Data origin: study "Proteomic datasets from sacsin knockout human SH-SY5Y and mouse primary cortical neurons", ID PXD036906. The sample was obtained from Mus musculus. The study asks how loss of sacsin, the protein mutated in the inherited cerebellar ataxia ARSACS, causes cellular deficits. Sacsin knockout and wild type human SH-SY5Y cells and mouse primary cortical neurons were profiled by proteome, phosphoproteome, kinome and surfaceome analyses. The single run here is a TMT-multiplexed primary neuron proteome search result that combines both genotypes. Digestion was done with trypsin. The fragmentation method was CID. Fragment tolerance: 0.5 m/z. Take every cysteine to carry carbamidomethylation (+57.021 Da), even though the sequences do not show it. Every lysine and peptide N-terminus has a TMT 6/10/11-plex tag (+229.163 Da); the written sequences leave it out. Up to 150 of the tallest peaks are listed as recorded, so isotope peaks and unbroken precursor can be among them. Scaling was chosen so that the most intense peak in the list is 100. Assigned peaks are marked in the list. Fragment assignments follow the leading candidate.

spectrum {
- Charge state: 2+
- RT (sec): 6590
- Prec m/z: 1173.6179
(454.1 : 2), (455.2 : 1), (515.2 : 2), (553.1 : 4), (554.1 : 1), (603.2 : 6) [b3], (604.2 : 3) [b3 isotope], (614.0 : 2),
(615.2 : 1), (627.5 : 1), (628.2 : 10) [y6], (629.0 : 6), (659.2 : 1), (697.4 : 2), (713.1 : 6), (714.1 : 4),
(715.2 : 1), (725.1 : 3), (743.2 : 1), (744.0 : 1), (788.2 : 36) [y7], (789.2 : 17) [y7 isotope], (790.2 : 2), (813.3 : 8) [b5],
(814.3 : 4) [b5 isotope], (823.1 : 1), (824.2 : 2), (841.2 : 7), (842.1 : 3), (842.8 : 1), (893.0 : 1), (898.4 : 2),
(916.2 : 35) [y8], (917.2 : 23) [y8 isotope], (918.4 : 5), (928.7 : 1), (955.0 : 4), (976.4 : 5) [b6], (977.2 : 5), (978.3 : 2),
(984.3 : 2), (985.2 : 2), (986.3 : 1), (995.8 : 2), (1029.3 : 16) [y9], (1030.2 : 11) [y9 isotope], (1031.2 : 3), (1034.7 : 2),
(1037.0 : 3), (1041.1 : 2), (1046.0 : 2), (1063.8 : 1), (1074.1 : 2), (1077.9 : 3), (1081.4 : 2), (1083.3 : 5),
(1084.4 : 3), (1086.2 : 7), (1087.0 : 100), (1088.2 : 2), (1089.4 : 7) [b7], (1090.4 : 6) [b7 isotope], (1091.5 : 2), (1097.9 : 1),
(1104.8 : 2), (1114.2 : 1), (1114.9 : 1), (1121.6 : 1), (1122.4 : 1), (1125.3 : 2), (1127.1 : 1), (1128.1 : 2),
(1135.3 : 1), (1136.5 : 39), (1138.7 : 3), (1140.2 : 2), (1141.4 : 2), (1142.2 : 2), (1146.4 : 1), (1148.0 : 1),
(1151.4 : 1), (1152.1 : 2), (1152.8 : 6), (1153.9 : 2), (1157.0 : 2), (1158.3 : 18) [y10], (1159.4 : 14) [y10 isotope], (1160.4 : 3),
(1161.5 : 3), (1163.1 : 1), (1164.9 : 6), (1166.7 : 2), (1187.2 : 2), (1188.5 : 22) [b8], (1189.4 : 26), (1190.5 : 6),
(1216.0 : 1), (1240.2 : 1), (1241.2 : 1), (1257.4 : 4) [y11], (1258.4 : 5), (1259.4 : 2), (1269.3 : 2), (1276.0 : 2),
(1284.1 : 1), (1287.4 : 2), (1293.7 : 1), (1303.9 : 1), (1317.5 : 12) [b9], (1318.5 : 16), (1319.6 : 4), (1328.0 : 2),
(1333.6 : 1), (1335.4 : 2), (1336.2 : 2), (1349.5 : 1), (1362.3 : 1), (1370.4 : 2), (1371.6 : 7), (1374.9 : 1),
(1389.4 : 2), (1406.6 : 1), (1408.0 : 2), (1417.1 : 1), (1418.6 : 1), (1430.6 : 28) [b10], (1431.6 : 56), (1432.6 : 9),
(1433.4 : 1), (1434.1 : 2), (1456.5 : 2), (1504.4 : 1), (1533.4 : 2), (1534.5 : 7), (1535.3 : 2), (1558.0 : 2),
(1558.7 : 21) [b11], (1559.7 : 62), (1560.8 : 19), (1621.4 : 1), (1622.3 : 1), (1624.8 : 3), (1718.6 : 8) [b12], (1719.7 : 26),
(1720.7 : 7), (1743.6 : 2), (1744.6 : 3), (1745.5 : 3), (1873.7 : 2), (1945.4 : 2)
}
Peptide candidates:
  LMEPIYLVEIQCPEQVVG (99%)
Mods: only the fixed ones; Elemental formula: C103[13C]4H173N22[15N]O31S2; Theoretical neutral mass: 2345.2214 Da; Precursor mass error: -0.1 ppm; Backbone bonds with an ion: 9 of 17; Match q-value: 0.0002; Protein match: Elongation factor 2 (Eef2, P58252)